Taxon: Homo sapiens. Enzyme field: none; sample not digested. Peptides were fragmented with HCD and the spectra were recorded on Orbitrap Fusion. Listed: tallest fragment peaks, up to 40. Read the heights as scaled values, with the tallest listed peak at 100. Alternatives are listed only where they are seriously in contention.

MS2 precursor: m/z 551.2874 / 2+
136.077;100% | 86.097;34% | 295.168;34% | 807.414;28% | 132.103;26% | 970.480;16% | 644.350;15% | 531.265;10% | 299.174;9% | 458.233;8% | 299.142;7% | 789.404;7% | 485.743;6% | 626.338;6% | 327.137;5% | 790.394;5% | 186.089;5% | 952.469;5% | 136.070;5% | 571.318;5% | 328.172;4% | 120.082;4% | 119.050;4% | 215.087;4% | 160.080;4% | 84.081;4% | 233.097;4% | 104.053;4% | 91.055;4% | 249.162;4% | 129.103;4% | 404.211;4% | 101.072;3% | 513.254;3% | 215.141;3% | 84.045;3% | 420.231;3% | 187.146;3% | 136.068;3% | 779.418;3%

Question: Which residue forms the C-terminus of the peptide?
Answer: L/I, that is, leucine or isoleucine.

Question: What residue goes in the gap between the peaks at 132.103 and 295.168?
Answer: Observed difference: 163.065. Matching residue: tyrosine (Y). Residue mass: 163.063.

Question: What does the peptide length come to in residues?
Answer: It contains 9 residues.

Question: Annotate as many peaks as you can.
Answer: 132.103 y1, 295.168 y2, 458.233 y3, 571.318 y4, 233.097 b2, 531.265 b5, 644.350 b6, 807.414 b7, 970.480 b8, 215.087 b2-18, 328.172 b3-18, 513.254 b5-18, 626.338 b6-18, 789.404 b7-18, 790.394 b7-17, 952.469 b8-18, 779.418 a7, 186.089 int. GQ, 187.146 int. TL-28, 215.141 int. TL, 299.142 int. YY-28, 299.174 int. LGQ, 327.137 int. YY, 84.045 Q-17 immonium, 86.097 L/I immonium, 101.072 Q immonium, 104.053 M immonium, 136.077 Y immonium

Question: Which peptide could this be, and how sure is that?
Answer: MTLGQIYYL, 0.99

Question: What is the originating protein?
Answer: Transmembrane emp24 domain-containing protein 2 (TMED2, Q15363), residues 183 to 191.

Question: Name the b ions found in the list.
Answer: b2, b5, b6, b7 and b8.